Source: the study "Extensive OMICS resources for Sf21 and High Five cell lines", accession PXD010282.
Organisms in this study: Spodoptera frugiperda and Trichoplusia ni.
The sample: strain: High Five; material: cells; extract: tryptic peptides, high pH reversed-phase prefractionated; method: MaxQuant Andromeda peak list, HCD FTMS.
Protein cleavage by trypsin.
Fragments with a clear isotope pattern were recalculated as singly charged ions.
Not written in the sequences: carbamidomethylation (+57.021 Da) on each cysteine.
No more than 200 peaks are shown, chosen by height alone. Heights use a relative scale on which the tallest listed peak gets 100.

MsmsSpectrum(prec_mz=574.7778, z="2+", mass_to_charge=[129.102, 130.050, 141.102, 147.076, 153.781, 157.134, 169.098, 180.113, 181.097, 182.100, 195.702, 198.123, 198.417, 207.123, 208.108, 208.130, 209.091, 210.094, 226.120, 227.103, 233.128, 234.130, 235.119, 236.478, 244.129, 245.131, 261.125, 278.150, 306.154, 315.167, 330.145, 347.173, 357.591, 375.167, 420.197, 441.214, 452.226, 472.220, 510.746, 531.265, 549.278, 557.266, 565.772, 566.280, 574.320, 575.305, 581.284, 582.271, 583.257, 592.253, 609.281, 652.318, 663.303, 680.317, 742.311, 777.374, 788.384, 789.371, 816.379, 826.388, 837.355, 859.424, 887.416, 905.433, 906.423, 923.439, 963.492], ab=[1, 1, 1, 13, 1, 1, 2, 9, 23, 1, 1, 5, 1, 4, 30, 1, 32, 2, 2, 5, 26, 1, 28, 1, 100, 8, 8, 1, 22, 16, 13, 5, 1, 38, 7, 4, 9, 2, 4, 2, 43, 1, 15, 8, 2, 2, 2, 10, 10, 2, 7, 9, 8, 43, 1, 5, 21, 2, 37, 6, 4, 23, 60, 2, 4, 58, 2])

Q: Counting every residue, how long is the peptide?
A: 10 residues.

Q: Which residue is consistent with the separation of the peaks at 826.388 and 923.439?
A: Measured gap 97.051 versus residue mass 97.053: a match to proline (P).

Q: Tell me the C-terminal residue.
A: That is glutamine (Q).

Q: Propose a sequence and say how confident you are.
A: QPPYNPHAPQ, probability 99%

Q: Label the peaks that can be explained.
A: 130.050 -> y(1)-17, 141.102 -> internal AP-28, 147.076 -> y(1), 169.098 -> internal AP, 198.123 -> a(2), 207.123 -> internal PH-28, 208.108 -> b(2)-18, 209.091 -> b(2)-17, 210.094 -> b(2)-17 isotope, 226.120 -> b(2), 227.103 -> y(2)-17, 233.128 -> internal PY-28, 234.130 -> internal PY-28 isotope, 235.119 -> internal PH, 244.129 -> y(2), 245.131 -> y(2) isotope, 261.125 -> internal PY, 306.154 -> internal PHA, 315.167 -> y(3), 375.167 -> internal PYN, 420.197 -> internal NPHA, 452.226 -> y(4), 472.220 -> internal PPYN, 510.746 -> y(9)(2+), 549.278 -> y(5), 565.772 -> prec-18(2+), 582.271 -> b(5)-18, 583.257 -> b(5)-17, 609.281 -> internal PYNPH, 680.317 -> internal PYNPHA, 816.379 -> b(7)-18, 826.388 -> y(7), 887.416 -> b(8)-18, 905.433 -> b(8), 923.439 -> y(8)

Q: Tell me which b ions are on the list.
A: b2 and b8.